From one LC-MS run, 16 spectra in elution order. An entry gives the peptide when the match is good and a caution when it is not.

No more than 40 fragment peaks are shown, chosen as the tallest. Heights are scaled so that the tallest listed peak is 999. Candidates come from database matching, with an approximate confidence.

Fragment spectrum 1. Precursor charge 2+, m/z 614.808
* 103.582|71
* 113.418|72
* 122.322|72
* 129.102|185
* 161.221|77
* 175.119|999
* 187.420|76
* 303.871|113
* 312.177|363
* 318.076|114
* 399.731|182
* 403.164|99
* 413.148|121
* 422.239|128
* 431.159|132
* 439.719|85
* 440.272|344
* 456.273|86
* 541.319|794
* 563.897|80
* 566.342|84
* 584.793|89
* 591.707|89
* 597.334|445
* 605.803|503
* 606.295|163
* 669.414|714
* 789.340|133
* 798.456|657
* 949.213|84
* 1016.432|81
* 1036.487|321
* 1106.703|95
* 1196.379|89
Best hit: C(+39.99)SSLEKTKHR
Match confidence: 70%
Not ruled out: none
What each peak is: 175.119 y1, 541.319 y4, 669.414 y5, 798.456 y6, 605.803 precursor-H2O++, 312.177 y2, 440.272 y3, 1036.487 b9-H2O, 399.731 y6++, 606.295 precursor-NH3++, 789.340 b7, 431.159 b4, 413.148 b4-H2O, 318.076 b3, 403.164 a4, 456.273 y7++

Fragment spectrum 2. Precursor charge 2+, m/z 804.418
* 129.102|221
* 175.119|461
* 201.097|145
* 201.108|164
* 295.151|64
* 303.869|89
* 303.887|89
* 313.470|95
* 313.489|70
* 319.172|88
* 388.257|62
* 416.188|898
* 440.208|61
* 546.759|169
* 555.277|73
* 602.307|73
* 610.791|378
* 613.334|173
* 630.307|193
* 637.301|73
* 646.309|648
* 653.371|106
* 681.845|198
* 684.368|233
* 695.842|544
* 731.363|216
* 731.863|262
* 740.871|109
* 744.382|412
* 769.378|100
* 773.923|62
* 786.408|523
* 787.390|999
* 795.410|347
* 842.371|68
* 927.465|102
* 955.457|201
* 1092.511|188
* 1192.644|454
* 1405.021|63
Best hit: RGSN(+0.98)TTSHLHQAVAK
Match confidence: 90%
Not ruled out: none
Organism: Homo sapiens
What each peak is: 416.188 b4, 646.309 b12++, 695.842 b13++, 1192.644 y11, 610.791 b11++, 795.410 precursor-H2O++, 731.863 b14++ M+1, 129.102 y1-H2O, 731.363 b14++, 955.457 b9, 1092.511 b10, 546.759 b10++, 653.371 y6, 927.465 a9, 637.301 b12-H2O++, 842.371 b8, 388.257 y4

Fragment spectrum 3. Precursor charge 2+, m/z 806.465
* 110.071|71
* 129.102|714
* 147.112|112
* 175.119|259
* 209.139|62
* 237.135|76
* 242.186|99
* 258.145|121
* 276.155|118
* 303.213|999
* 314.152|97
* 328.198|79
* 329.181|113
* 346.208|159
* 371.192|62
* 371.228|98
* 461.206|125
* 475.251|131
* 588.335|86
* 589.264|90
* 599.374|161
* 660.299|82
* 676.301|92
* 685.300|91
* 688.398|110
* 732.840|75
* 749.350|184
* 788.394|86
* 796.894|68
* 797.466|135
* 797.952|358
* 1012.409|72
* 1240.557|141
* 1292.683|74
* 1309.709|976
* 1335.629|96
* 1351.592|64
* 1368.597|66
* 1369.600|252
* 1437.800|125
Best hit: HVLHVQLNRPN(+0.98)KR
Match confidence: 30%
Not ruled out: none
What each peak is: 303.213 y2, 1309.709 b11, 797.952 precursor-NH3++, 175.119 y1, 1437.800 b12, 688.398 y11++, 237.135 b2, 1292.683 b11-NH3, 110.071 H immonium, 209.139 a2

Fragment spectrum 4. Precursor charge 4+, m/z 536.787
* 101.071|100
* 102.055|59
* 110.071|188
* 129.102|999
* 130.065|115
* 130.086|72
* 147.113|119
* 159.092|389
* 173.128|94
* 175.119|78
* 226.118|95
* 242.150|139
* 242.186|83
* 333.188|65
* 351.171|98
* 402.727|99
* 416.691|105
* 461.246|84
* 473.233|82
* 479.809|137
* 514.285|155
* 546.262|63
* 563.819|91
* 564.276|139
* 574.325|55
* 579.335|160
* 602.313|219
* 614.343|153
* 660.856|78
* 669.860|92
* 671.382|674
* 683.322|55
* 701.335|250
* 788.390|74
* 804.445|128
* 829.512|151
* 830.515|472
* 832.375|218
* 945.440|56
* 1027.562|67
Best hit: KVGTSEWQTVNNKPIQGTR isolated at M+1
Match confidence: 99%
Not ruled out: none
Organism: Homo sapiens
What each peak is: 671.382 y6, 159.092 W immonium, 602.313 b6, 514.285 y9++, 614.343 y11++, 101.071 Q immonium, 669.860 y12-NH3++, 563.819 y10++, 461.246 y4, 175.119 y1, 788.390 b7, 1027.562 y9, 333.188 y3, 102.055 E immonium, 574.325 y5

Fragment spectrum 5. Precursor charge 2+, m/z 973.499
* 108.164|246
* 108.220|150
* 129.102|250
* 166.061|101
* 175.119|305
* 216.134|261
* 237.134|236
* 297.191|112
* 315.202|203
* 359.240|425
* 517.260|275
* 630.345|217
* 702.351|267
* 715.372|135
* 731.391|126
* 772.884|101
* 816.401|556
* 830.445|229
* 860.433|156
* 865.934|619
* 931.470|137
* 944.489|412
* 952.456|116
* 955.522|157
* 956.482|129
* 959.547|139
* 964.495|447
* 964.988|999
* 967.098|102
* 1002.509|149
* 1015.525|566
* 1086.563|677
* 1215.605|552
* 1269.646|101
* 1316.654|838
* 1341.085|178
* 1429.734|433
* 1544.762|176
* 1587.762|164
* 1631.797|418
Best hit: SKVSDLTQ(+0.98)AANKNNDALR
Match confidence: 99%
Not ruled out: none
Organism: Homo sapiens
What each peak is: 964.988 precursor-NH3++, 1316.654 y12, 1086.563 y10, 865.934 y16++, 1015.525 y9, 816.401 y15++, 1215.605 y11, 964.495 precursor-H2O++, 1429.734 y13, 359.240 y3, 1631.797 y15, 944.489 y8, 175.119 y1, 517.260 b5, 702.351 y6, 216.134 b2, 830.445 y7, 630.345 b6, 315.202 b3, 1544.762 y14, 1587.762 b15, 860.433 b8, 1002.509 b10, 931.470 b9, 715.372 y13++, 731.391 b7, 297.191 b3-H2O, 772.884 y14++

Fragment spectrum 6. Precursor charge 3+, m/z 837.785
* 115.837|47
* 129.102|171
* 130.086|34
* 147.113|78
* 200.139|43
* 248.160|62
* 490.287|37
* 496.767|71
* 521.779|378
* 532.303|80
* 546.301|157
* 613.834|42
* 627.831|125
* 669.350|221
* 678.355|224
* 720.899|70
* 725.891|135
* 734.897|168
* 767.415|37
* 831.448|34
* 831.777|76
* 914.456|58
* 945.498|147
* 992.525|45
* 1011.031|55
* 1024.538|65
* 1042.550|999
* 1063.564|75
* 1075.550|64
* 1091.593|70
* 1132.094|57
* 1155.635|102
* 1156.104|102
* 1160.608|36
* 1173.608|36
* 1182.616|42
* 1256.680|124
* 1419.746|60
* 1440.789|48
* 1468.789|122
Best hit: unassigned

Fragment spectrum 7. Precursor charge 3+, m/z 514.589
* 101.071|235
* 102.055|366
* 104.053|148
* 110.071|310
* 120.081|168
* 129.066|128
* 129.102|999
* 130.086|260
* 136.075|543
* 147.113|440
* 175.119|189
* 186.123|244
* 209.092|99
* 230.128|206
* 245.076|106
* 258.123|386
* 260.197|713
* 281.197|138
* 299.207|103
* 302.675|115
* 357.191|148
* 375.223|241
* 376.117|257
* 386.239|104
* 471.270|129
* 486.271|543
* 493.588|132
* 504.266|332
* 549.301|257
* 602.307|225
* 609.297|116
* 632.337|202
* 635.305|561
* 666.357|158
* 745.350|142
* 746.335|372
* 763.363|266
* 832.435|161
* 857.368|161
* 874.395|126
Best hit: GKLSYTQ(+0.98)QMEDLK
Match confidence: 95%
Not ruled out: none
Organism: Homo sapiens
What each peak is: 129.102 y1-H2O, 260.197 y2, 635.305 y5, 136.075 Y immonium, 147.113 y1, 746.335 y6-NH3, 102.055 E immonium, 504.266 y4, 763.363 y6, 130.086 y1-NH3, 376.117 internal MED, 549.301 b5, 186.123 b2, 375.223 y3, 101.071 Q immonium, 632.337 b6-H2O, 104.053 M immonium, 745.350 y6-H2O, 281.197 b3-H2O, 874.395 y7-H2O, 245.076 internal ED, 386.239 b4, 299.207 b3

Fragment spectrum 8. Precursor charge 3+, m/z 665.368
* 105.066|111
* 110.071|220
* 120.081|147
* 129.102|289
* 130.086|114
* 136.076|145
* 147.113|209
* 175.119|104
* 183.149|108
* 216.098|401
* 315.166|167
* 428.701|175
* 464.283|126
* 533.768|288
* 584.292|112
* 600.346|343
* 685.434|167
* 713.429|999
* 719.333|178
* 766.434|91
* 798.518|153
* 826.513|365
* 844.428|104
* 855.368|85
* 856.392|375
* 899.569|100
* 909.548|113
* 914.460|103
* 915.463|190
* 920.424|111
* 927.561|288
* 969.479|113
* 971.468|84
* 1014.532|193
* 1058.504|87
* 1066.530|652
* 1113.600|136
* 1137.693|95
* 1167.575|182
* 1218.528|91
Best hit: SRIVSGIITPIHEQWEK isolated at M+1
Match confidence: 99%
Not ruled out: none
Organism: Homo sapiens
What each peak is: 713.429 b7, 1066.530 y8, 856.392 y6, 826.513 b8, 600.346 b6, 129.102 y1-H2O, 533.768 y8++, 927.561 b9, 110.071 H immonium, 147.113 y1, 1167.575 y9, 719.333 y5, 428.701 y6++, 685.434 a7, 798.518 a8, 464.283 b9++, 130.086 y1-NH3, 969.479 y7, 909.548 b9-H2O, 584.292 y9++, 899.569 a9, 1137.693 b11, 766.434 b14++

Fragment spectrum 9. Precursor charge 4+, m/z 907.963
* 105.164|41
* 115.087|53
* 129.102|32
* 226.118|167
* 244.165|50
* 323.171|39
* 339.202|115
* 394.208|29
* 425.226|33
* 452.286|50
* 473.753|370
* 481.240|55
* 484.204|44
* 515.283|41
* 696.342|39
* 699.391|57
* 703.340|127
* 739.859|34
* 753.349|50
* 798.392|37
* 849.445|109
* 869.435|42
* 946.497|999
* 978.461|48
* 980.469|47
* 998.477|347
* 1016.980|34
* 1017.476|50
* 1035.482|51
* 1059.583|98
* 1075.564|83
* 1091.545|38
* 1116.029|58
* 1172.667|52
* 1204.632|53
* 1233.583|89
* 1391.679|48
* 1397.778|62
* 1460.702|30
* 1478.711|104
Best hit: VKEASPADAEPPQASPGQGAGSPTPQLLPPIEEHPK isolated at M+1
Match confidence: 90%
Not ruled out: none
Organism: Homo sapiens
What each peak is: 946.497 y8, 473.753 y8++, 998.477 b10, 226.118 internal PQ, 703.340 internal PPIEEH, 339.202 b3-H2O, 849.445 y7, 1478.711 b15, 1059.583 y9, 1075.564 y21++, 1397.778 y12, 1116.029 b24++, 699.391 y12++, 481.240 internal PPQAS, 1172.667 y10, 244.165 y2, 452.286 internal PQLL, 1017.476 b22++ M+1, 1391.679 b14, 980.469 b10-H2O, 484.204 internal PADAE, 869.435 b9, 515.283 b5, 323.171 internal PPQ, 696.342 b14++, 798.392 b8, 739.859 b15++, 1016.980 b22++, 425.226 y7++, 129.102 y1-H2O, 1460.702 b15-H2O, 394.208 internal PPQA

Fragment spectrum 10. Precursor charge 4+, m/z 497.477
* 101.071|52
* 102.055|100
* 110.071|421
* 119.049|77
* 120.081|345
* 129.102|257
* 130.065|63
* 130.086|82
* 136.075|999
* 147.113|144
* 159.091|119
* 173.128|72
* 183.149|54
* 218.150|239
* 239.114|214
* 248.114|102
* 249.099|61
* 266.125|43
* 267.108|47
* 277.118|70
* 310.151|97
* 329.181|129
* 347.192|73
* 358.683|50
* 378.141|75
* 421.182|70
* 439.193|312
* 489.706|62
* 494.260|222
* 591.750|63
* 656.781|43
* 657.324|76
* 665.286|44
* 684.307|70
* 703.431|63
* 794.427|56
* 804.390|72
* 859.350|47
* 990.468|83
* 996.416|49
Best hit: HTAEYQEHWFYFEAK isolated at M+1
Match confidence: 99%
Not ruled out: none
Organism: Homo sapiens
What each peak is: 136.075 Y immonium, 110.071 H immonium, 120.081 F immonium, 439.193 b4, 129.102 y1-H2O, 218.150 y2, 494.260 y4, 239.114 b2, 147.113 y1, 329.181 y3-H2O, 159.091 W immonium, 102.055 E immonium, 310.151 b3, 990.468 y7, 130.086 y1-NH3, 657.324 y5, 347.192 y3, 804.390 y6, 684.307 y10-NH3++, 277.118 internal FE, 421.182 b4-H2O, 591.750 b9++, 489.706 b8-H2O++, 249.099 internal EH-H2O, 101.071 Q immonium, 996.416 b8, 267.108 internal EH, 859.350 b7, 665.286 b10++

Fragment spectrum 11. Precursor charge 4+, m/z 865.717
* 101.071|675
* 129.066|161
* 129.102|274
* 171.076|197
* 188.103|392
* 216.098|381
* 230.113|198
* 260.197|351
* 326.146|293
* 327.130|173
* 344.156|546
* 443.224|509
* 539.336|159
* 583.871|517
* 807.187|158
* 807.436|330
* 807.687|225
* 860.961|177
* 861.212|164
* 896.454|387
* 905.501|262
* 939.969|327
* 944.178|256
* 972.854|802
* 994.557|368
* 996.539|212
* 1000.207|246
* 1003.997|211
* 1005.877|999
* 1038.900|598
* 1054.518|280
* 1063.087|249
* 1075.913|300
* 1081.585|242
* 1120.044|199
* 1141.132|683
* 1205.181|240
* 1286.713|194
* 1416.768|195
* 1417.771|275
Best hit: NTQVVSDAAYKGVHPHIVEMDRRPGIIVDLK isolated at M+2
Match confidence: 90%
Not ruled out: none
Organism: Homo sapiens
What each peak is: 1005.877 y27+++, 972.854 y26+++, 1141.132 y20++, 101.071 Q immonium, 1038.900 y28+++, 344.156 b3, 583.871 y10++, 443.224 b4, 188.103 a2, 216.098 b2, 994.557 y17++, 260.197 y2, 326.146 b3-H2O, 129.102 y1-H2O, 905.501 y24+++, 1063.087 y18++, 1081.585 y29+++, 1205.181 y21++, 230.113 internal TQ, 1286.713 y22++, 860.961 precursor-NH3++++, 327.130 b3-NH3, 861.212 precursor-NH3++++ M+1

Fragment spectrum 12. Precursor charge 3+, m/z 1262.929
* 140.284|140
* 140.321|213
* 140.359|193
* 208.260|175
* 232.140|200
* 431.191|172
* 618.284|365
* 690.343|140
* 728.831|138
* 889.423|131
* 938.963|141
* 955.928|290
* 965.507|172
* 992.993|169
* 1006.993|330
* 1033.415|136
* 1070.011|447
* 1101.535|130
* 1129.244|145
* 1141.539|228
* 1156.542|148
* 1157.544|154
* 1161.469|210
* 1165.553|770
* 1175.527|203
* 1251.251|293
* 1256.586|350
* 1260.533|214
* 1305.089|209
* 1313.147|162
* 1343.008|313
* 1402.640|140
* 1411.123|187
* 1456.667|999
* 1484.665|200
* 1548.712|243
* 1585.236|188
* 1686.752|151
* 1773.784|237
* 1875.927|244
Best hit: DFSVQIKFPDREENAVHSTEPVVQENGDEAGEGR isolated at M+1
Match confidence: 90%
Not ruled out: none
Organism: Homo sapiens
What each peak is: 1456.667 y14, 1165.553 b20++, 618.284 y6, 1256.586 precursor-H2O+++, 1006.993 b17++, 955.928 y18++, 1875.927 b16, 1548.712 y28++, 1773.784 y17, 1260.533 y12, 1161.469 y11, 1305.089 y24++, 232.140 y2, 1484.665 y27++, 1411.123 y26++, 965.507 b8, 431.191 b4-H2O, 1313.147 b23++, 1686.752 y16, 1156.542 b20-H2O++, 690.343 b6, 728.831 y14++, 1033.415 y10

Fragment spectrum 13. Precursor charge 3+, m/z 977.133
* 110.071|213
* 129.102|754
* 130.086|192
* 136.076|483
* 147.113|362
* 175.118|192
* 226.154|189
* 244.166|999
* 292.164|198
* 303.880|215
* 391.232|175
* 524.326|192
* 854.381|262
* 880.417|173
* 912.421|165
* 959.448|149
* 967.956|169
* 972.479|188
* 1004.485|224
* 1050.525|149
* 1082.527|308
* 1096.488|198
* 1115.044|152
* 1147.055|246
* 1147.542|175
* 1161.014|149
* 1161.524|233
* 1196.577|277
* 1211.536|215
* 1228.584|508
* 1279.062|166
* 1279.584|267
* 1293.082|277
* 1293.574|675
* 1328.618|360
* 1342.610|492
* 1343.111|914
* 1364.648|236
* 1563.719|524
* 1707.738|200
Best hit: TTDGVYEGVAIGGDRYPGSTFM(+15.99)DHVLR
Match confidence: 20%
Not ruled out: TTDGVYEGVAIGGDRYP(+15.99)GSTFMDHVLR (confidence 15%)
Positional isomers that this scan does not fully resolve.
What each peak is, assuming the first: 1228.584 y22++, 136.076 Y immonium, 1082.527 y20++, 1196.577 y22-CH4SO++, 1147.055 y21++, 1161.524 y10-NH3, 1004.485 y18++, 110.071 H immonium, 524.326 y4, 175.118 y1, 972.479 y18-CH4SO++, 912.421 y16++, 1115.044 y21-CH4SO++, 1050.525 y20-CH4SO++

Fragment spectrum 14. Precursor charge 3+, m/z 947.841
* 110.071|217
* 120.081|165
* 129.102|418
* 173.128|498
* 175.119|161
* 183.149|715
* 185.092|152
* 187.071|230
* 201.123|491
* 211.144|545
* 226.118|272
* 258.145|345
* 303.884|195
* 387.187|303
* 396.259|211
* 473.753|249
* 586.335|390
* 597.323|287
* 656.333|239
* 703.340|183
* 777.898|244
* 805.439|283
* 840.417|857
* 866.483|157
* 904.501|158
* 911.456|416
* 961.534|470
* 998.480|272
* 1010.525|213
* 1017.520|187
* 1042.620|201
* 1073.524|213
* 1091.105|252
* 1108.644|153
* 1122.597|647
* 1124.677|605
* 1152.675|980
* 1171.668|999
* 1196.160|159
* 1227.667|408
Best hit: SLGEPLPIGKPASSM(+15.99)TSPLGVNSSASVIK isolated at M+1
Match confidence: 85%
Not ruled out: none
Organism: Homo sapiens
What each peak is: 1171.668 y12, 1122.597 y23++, 173.128 a2, 201.123 b2, 961.534 y10, 129.102 y1-H2O, 1227.667 y25++, 586.335 y12++, 258.145 b3, 387.187 b4, 597.323 b6, 805.439 y8, 396.259 internal PIGK, 1017.520 y21++, 904.501 y9

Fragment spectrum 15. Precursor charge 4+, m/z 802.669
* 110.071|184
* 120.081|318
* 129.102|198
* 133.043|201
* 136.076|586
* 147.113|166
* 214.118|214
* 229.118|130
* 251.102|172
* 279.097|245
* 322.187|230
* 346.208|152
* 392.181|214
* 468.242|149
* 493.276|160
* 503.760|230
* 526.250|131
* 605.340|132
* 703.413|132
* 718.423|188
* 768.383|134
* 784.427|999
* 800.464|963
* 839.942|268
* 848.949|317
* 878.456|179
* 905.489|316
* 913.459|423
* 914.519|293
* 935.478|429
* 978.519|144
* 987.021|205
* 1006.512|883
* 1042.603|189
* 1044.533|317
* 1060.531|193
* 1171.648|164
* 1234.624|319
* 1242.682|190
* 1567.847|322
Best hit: LAHPVSLC(+57.02)GALDYLEPDLAEKNPPLFAQK isolated at M+1
Match confidence: 99%
Not ruled out: none
Organism: Homo sapiens
What each peak is: 784.427 y14++, 800.464 y7, 1006.512 b10, 136.076 Y immonium, 935.478 b9, 1567.847 y14, 1234.624 b12, 120.081 F immonium, 848.949 y15++, 1044.533 y18++, 905.489 y16++, 839.942 y15-H2O++, 279.097 internal DY, 503.760 b10++, 322.187 b3, 392.181 internal LDY, 987.021 y17++, 133.043 C(cam) immonium, 129.102 y1-H2O, 1242.682 y11, 1042.603 y9, 718.423 b7, 110.071 H immonium, 878.456 b8, 251.102 internal DY-CO, 147.113 y1, 1171.648 y10, 493.276 y4, 346.208 y3, 468.242 b9++, 978.519 a10, 605.340 b6, 703.413 y6, 526.250 internal PDLAE, 229.118 internal LD

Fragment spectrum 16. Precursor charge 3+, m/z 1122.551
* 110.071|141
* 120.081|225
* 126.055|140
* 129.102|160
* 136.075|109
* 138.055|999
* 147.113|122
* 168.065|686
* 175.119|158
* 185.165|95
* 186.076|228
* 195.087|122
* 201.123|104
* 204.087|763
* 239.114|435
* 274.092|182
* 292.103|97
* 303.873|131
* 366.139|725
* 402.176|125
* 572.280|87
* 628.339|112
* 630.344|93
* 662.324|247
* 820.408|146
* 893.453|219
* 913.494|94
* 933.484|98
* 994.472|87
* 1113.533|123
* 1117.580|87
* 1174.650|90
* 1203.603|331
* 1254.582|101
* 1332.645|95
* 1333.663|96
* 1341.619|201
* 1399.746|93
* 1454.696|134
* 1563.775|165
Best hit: THYGLLFDEFQGLSHLEALEMLSQESEIK isolated at M+1
Match confidence: 90%
Not ruled out: none
Organism: Homo sapiens
What each peak is: 239.114 b2, 120.081 F immonium, 1563.775 y27++, 129.102 y1-H2O, 820.408 y7, 110.071 H immonium, 402.176 b3, 147.113 y1, 136.075 Y immonium, 933.484 y8, 572.280 b5, 994.472 b17++

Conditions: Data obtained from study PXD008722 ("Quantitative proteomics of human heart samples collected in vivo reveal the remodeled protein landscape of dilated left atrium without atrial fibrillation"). Species of origin: Homo sapiens. Deep label-free proteomics of cardiac biopsies taken during mitral valve surgery from patients with mitral valve regurgitation and dilated left atrium but no atrial fibrillation, comparing right atrium, left atrium and left ventricle. These runs cover only right atrial biopsies from three individuals, each pre-fractionated into 12 high-pH fractions. The sample: material: right atrium biopsy; clinical group: mitral valve regurgitation; fraction: 4. Digestion protease: trypsin. The instrument in this experiment was Q Exactive; ions were fragmented by HCD.